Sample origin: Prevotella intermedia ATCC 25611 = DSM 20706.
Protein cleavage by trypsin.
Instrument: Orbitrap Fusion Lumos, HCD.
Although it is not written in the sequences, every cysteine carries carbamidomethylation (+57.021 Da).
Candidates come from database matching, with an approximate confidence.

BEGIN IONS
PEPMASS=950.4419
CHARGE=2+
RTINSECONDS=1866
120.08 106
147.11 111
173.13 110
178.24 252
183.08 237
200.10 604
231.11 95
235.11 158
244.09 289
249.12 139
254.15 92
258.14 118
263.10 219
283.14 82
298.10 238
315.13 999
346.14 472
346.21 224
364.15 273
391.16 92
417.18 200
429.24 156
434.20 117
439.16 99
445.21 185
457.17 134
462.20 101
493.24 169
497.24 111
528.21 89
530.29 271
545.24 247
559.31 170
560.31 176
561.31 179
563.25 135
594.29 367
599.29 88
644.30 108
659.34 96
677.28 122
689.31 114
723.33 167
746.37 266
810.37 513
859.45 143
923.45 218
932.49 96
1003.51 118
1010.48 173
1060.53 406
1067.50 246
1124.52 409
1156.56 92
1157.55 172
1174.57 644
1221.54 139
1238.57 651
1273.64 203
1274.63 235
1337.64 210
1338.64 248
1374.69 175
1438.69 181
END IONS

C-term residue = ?
Lysine (K).

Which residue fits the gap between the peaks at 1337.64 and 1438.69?
Peak-to-peak difference 101.05; matches threonine (T), residue mass 101.05.

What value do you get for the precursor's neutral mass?
(m/z − 1.00728) × 2 = 1898.869 Da.

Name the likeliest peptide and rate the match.
AQDFTVNGGSLSETM(+15.99)AQK [0.99]

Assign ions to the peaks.
315.13 [b3], 1238.57 [y12], 1174.57 [y12-CH4SO], 200.10 [b2], 810.37 [y7], 346.14 [internal-DFT-H2O], 1124.52 [y11], 1060.53 [y11-CH4SO], 594.29 [y5], 244.09 [internal-QD], 364.15 [internal-DFT], 530.29 [y5-CH4SO], 746.37 [y7-CH4SO], 1338.64 [y13 M+1], 545.24 [b5-H2O], 1067.50 [y10], 298.10 [b3-NH3], 183.08 [b2-NH3], 1274.63 [y13-CH4SO M+1], 346.21 [y3], 263.10 [internal-DF], 923.45 [y8], 1337.64 [y13], 1273.64 [y13-CH4SO], 1438.69 [y14], 1374.69 [y14-CH4SO], 1010.48 [y9], 493.24 [y4], 723.33 [y6], 235.11 [internal-DF-CO], 429.24 [y4-CH4SO], 859.45 [y8-CH4SO], 249.12 [internal-FT], 1221.54 [y12-NH3], 563.25 [b5], 1003.51 [y10-CH4SO], 258.14 [y2-NH3], 434.20 [a4], 147.11 [y1], 497.24 [y9-NH3++], 644.30 [b6-H2O], 120.08 [imm(F)], 462.20 [b4], 659.34 [y6-CH4SO], 231.11 [internal-FT-H2O], 391.16 [internal-QDF]